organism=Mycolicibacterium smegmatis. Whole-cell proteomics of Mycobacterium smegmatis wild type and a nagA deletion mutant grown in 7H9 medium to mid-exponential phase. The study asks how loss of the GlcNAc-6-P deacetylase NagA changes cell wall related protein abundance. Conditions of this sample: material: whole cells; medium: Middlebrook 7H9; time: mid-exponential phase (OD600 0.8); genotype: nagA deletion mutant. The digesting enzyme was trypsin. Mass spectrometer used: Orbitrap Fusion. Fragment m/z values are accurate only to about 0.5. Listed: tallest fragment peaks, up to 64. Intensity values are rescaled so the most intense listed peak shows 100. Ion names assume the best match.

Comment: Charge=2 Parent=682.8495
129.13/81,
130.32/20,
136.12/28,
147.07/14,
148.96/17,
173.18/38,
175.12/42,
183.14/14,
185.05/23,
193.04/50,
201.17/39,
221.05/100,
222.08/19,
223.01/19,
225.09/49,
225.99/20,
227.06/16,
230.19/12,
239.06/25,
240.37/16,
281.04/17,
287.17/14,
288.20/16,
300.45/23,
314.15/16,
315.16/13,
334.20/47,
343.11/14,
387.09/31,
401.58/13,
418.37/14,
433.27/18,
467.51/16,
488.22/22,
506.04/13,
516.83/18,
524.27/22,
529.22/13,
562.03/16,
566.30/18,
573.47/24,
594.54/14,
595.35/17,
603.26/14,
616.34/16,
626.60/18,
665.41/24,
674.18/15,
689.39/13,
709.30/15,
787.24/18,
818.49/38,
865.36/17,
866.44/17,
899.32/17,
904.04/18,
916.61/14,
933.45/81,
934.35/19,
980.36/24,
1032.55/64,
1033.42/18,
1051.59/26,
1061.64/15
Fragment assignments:
y1: 175.12
y3: 387.09
y4: 524.27
y5: 595.35
y8: 865.36
y8^2+: 433.27
y9: 980.36
y10: 1051.59
b2: 201.17
b3: 314.15
b2-H2O: 183.14
a2: 173.18
precursor-H2O^2+: 674.18
Call: SLLADAAQAHPDR (confident, 99%)
Mods: none
Chemical formula: C57H93N19O20
Error: +0.0 ppm
Share of listed intensity explained: 20%
Bond coverage: 8 of 12
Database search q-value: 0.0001
Measured neutral mass: 1363.684 Da